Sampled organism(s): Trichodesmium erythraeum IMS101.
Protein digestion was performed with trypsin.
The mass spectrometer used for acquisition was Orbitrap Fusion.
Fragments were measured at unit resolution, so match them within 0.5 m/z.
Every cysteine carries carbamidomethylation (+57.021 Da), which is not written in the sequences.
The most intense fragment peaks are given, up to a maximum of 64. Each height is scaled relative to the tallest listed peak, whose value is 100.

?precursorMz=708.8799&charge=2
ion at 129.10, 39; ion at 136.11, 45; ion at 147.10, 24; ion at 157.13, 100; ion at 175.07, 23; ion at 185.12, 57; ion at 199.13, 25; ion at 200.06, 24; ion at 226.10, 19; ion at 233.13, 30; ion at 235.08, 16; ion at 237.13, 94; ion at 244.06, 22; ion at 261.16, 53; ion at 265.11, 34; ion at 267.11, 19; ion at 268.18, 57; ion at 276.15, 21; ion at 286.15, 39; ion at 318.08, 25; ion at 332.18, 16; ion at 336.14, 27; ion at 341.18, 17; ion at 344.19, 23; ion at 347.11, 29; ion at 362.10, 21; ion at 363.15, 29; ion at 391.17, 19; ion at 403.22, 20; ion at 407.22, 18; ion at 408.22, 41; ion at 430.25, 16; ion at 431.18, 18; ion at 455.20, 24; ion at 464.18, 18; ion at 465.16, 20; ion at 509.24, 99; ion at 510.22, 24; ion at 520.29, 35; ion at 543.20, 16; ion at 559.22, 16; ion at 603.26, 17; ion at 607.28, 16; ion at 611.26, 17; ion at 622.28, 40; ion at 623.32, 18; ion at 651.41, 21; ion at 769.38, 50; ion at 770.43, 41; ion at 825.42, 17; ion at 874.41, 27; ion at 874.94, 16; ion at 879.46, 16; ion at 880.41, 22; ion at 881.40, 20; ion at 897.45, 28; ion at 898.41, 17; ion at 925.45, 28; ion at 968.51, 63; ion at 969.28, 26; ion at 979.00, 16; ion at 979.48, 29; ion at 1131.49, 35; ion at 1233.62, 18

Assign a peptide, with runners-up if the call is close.
ALTYAQFITFNK
How sure: 0.99
Next best: none in contention

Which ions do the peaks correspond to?
129.10 y1-H2O, 136.11 immonium Y, 147.10 y1, 157.13 a2, 185.12 b2, 244.06 y2-NH3, 261.16 y2, 268.18 b3-H2O, 286.15 b3, 391.17 y3-NH3, 408.22 y3, 431.18 b4-H2O, 509.24 y4, 510.22 y4 13C, 520.29 b5, 622.28 y5, 623.32 y5 13C, 769.38 y6, 879.46 y7-H2O, 880.41 y7-NH3, 897.45 y7, 898.41 y7 13C, 968.51 y8, 1131.49 y9

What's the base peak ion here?
m/z: 157.13 | Ion: a2 | Description: the first 2 residues (AL), charge 1+, minus CO

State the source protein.
Glycosyl transferase, group 1 (Tery_1099, Q116W0), residues 101 to 112.

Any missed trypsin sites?
The peptide contains none.